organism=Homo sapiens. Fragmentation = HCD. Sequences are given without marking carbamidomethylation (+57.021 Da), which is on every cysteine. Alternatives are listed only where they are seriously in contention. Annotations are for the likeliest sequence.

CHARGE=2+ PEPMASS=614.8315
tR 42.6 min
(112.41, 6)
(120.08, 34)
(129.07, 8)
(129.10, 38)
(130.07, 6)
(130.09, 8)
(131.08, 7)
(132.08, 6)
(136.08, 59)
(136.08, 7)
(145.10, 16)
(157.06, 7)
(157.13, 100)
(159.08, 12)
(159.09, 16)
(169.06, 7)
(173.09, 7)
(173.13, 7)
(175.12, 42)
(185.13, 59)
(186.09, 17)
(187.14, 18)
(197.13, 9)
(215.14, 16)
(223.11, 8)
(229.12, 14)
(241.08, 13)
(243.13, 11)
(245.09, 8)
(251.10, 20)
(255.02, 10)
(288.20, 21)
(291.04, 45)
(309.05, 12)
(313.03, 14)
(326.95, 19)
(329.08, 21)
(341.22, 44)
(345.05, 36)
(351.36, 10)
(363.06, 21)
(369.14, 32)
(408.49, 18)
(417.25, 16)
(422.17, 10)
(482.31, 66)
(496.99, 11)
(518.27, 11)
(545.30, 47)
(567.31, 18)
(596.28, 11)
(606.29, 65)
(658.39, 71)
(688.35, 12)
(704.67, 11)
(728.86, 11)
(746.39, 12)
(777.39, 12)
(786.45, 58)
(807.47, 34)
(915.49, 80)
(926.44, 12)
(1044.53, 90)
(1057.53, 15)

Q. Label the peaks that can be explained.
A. 175.12 = y1 +R, 288.20 = y2 +I, 417.25 = y3 +Q(+0.98), 545.30 = y4 +Q, 658.39 = y5 +L, 786.45 = y6 +Q, 915.49 = y7 +E, 1044.53 = y8 +E, 185.13 = b2 +AL, 157.13 = a2

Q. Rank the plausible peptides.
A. ALEEQLQQ(+0.98)IR
Match confidence: 0.95
Other possibilities: none

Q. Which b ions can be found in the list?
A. b2.

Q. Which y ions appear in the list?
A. y1, y2, y3, y4, y5, y6, y7 and y8.

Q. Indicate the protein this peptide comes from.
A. Keratin, type I cytoskeletal 10 (KRT10, P13645), residues 413 to 422.

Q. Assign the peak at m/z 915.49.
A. mz=915.49; ion=y7; description=the last 7 residues (EQLQQIR), charge 1+